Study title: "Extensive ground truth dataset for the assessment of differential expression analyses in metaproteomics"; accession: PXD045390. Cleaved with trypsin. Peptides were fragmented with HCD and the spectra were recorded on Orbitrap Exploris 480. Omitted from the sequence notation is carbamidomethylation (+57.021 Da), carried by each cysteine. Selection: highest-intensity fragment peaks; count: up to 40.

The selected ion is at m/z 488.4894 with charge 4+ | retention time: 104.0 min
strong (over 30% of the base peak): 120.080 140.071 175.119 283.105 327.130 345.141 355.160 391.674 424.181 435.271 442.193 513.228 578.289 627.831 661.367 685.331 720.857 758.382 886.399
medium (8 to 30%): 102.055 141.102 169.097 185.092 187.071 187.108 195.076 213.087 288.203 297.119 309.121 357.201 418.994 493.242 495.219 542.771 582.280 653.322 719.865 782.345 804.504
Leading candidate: ETNPAADVAVVSNPEFLR with a sodium ion in place of a proton (+21.982 Da); the site is not settled
Confidence: possible, 40%
Alternative assignments: none
Precursor neutral mass: 1949.928 Da
Peaks accounted for: y1 +R (175.119); y2 +L (288.203); y3 +F (435.271); y13 2+ (719.865); b3 +ETN (345.141); b4 +P (442.193); b5 +A (513.228); b2-H2O (213.087); b3-H2O (327.130); b4-H2O (424.181); b5-H2O (495.219); a1 (102.055); PAAD internal (355.160); immonium F (120.080)